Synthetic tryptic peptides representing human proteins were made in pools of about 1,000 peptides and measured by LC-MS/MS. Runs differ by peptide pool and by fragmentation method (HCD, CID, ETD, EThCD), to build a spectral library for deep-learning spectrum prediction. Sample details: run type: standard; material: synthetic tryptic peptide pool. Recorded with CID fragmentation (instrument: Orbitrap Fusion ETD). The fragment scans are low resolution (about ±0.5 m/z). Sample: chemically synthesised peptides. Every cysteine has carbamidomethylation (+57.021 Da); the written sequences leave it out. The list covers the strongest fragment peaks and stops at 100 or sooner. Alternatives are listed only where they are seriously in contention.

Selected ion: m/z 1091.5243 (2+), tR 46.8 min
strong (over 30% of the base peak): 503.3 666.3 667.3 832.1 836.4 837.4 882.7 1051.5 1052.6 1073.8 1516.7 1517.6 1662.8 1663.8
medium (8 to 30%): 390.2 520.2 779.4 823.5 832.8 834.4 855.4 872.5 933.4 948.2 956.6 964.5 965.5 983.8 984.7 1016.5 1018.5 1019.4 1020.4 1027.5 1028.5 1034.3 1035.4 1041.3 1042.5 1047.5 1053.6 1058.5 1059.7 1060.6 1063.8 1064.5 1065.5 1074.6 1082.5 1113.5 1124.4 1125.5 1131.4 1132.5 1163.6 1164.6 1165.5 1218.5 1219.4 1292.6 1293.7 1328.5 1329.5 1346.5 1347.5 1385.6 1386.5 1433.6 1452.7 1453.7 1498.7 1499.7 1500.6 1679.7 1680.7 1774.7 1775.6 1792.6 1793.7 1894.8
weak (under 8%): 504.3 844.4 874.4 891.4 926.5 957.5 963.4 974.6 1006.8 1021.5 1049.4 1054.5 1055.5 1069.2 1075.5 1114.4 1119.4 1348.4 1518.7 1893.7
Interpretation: DTSDTPLCQLSQGIYLTNR - confident
Molecular formula: C91H148N26O34S
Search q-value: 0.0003
Observed mass: 2181.034 Da
Order taken from the database: T2-D4, P6-L7, N18-R19
What each peak is:
666.3,y5
832.1,y14^2
1051.5,y9
836.4,y7
1516.7,b14
1662.8,y14
667.3,y5 M+1
1052.6,y9 M+1
1517.6,b14 M+1
503.3,y4
837.4,y7 M+1
882.7,y15^2
1663.8,y14 M+1
964.5,y8
1131.4,b10
1499.7,b14-NH3
1452.7,y12
1346.5,b12
1164.6,y10
965.5,y8 M+1
1498.7,b14-H2O
1292.6,y11
390.2,y3
1453.7,y12 M+1
1329.5,b12-NH3
1679.7,b15
1328.5,b12-H2O
1680.7,b15 M+1
1347.5,b12 M+1
1218.5,b11
520.2,b5
1018.5,b9
1082.5,p-H2O^2
1132.5,b10 M+1
1034.3,y18^2
1165.5,y10 M+1
1113.5,b10-H2O
1293.7,y11 M+1
1894.8,b17 M+1
1385.6,b13-H2O
1386.5,b13-H2O M+1
1500.6,b14-NH3 M+1
1019.4,b9 M+1
779.4,y6
1219.4,b11 M+1
1893.7,b17
504.3,y4 M+1
974.6,y17-H2O^2